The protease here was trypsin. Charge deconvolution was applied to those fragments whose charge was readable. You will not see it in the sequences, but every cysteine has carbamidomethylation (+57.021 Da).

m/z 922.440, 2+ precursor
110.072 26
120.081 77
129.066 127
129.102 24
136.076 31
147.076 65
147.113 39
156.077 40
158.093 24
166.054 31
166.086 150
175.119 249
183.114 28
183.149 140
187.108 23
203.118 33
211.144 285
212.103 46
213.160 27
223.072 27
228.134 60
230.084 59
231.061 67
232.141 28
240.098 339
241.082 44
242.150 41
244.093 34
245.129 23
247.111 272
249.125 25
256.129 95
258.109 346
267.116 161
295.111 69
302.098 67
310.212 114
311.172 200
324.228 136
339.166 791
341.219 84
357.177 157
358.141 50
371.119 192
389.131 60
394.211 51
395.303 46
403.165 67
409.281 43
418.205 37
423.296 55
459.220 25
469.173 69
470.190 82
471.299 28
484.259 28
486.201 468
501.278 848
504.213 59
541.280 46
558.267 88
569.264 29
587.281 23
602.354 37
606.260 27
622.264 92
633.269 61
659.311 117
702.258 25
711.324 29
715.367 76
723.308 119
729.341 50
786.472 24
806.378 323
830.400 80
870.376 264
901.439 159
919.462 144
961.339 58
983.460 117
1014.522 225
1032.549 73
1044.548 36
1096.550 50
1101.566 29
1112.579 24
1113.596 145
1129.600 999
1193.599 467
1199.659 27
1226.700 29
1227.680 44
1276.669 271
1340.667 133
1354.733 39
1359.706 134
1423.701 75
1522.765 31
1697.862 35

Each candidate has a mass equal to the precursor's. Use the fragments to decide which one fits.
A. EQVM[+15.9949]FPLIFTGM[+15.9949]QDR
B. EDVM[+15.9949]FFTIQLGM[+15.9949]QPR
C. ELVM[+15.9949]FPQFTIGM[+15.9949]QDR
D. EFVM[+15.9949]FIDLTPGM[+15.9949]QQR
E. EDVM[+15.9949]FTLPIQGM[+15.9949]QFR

The peptide is EQVM[+15.9949]FPLIFTGM[+15.9949]QDR (A).

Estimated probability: 0.99
Explained peaks:
ion	m/z
y1	175.119
y3	418.205
y5	622.264
y6	723.308
y7	870.376
y8	983.460
y9	1096.550
y10	1193.599
y11	1340.667
b2	258.109
b3	357.177
b4	504.213
y1-NH3	158.093
y5-CH4SO	558.267
y6-CH4SO	659.311
y7-CH4SO	806.378
y8-CH4SO	919.462
y9-CH4SO	1032.549
y10-CH4SO	1129.600
y11-CH4SO	1276.669
y12-CH4SO	1423.701
y13-CH4SO	1522.765
b2-H2O	240.098
b2-NH3	241.082
b3-H2O	339.166
b4-H2O	486.201
b5-CH4SO	587.281
b5-H2O	633.269
PLI internal	324.228
FPLI internal	471.299
imm. F	120.081